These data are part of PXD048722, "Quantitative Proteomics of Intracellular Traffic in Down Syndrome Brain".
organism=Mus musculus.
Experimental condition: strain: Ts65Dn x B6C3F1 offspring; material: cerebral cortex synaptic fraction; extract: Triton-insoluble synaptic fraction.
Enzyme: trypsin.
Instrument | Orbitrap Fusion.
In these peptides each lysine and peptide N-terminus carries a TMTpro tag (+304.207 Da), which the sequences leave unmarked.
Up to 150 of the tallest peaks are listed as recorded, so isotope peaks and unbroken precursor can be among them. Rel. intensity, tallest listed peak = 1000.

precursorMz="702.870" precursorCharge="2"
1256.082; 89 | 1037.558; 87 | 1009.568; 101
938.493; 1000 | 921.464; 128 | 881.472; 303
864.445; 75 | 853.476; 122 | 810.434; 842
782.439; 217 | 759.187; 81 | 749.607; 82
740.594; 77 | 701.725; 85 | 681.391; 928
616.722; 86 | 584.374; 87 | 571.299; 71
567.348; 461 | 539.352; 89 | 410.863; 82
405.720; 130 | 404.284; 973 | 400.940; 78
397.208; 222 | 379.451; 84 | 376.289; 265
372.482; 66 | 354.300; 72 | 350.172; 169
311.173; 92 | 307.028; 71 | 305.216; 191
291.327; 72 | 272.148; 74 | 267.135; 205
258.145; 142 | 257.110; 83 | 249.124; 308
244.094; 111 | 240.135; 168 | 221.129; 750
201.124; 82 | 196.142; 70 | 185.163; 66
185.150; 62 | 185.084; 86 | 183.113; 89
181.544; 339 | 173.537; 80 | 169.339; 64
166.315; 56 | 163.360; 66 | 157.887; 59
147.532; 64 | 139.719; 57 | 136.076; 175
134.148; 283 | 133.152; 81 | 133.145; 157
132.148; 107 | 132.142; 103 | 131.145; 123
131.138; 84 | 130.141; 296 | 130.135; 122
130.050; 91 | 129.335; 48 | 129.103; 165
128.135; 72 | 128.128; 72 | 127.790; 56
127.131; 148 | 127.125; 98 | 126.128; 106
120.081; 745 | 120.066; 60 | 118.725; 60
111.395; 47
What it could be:
1. VYNEAGVTFT (secure)
Modified residues: only the fixed ones
Calculated mass: 1403.7257 Da
Matched intensity: 71%
Taxon: Mus musculus
Order taken from the database: none
Assignments:
938.493	b6
404.284	b1
681.391	b3
810.434	b4
120.081	F immonium
567.348	b2
249.124	y2-H2O
881.472	b5
130.141	reporter ion
134.148	reporter ion
376.289	a1
782.439	a4
267.135	y2
305.216	whole tag
136.076	Y immonium
350.172	y3-H2O
240.135	internal-GVT-H2O
133.145	reporter ion
127.131	reporter ion
258.145	internal-GVT
921.464	b6-NH3
131.145	reporter ion
130.135	reporter ion
853.476	a5
244.094	internal-NE
132.148	reporter ion
126.128	reporter ion
132.142	reporter ion
1009.568	a7
127.125	reporter ion
539.352	a2
183.113	internal-VT-H2O
1037.558	b7
131.138	reporter ion
201.124	internal-VT
133.152	reporter ion
864.445	b5-NH3
128.135	reporter ion
128.128	reporter ion
120.066	y1